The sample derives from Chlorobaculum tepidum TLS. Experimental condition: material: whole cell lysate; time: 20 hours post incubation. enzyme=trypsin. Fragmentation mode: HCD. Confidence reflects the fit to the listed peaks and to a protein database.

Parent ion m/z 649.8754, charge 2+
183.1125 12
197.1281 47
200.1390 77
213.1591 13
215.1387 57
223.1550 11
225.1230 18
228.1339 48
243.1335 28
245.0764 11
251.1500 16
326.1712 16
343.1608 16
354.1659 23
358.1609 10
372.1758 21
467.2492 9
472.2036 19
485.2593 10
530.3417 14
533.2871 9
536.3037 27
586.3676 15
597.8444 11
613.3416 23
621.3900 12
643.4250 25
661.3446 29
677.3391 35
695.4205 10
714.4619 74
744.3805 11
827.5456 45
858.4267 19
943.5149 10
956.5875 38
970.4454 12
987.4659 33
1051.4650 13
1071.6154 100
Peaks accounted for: 200.14 is a2, 215.14 is internal EI-CO, 225.12 is internal EI-H2O, 228.13 is b2, 243.13 is internal EI, 245.08 is internal DE, 343.16 is b3, 358.16 is internal LDE, 472.20 is b4, 530.34 is y4, 643.43 is y5, 714.46 is y6, 827.55 is y7, 956.59 is y8, 1071.62 is y9
Best hit: NLDEIALNLRK
Assignment confidence: 0.99
Modifications: none; Formula: C56H99N17O18; Calculated monoisotopic mass: 1297.7354 Da; Precursor mass error: +0.7 ppm; Bonds covered: 6 of 10; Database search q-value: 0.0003; Species: Chlorobaculum tepidum; Observed mass: 1297.736 Da